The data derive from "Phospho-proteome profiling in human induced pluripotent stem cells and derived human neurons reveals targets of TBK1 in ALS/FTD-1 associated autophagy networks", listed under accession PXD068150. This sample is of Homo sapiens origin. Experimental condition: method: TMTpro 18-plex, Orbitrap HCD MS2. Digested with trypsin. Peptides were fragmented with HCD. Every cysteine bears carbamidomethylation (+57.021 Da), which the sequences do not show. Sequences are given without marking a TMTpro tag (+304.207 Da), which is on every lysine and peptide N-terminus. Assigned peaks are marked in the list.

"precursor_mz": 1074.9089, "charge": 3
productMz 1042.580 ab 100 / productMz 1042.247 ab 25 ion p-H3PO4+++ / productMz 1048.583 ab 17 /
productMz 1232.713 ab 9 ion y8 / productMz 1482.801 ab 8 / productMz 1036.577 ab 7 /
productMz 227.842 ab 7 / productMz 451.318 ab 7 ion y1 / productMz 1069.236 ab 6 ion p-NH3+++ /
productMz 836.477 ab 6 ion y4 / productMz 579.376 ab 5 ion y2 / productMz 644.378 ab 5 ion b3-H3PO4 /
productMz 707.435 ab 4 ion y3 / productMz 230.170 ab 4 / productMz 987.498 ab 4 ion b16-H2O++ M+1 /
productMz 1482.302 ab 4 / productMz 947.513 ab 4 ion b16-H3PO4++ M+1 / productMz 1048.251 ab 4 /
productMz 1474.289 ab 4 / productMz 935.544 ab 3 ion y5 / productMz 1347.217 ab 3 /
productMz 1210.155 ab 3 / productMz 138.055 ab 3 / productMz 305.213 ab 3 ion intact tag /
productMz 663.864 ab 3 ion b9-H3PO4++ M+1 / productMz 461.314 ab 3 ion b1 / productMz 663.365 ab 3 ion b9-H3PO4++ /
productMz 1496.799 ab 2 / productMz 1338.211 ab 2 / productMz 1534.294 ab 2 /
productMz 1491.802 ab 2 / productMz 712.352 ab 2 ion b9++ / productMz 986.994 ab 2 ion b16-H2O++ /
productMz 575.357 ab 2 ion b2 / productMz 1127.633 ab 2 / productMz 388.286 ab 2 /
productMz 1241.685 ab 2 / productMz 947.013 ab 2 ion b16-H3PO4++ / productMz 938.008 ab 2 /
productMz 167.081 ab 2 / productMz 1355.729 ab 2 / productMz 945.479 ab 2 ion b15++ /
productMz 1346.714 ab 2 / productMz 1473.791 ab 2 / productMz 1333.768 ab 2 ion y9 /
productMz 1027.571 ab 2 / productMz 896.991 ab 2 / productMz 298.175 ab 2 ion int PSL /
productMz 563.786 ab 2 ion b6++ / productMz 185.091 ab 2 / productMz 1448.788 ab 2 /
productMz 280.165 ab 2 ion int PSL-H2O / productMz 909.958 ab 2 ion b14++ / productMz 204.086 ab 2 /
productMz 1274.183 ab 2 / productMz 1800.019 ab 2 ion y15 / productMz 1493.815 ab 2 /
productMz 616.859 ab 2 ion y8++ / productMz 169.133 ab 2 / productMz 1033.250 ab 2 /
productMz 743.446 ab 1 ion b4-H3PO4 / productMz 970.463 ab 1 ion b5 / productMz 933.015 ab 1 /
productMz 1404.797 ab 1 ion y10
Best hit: RNS[+79.9663]VERPAEPVAGAATPSLVEQQK (confident)
Monoisotopic mass: 3221.7055 Da; Bonds covered: 13 of 23; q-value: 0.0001; Taxon: Homo sapiens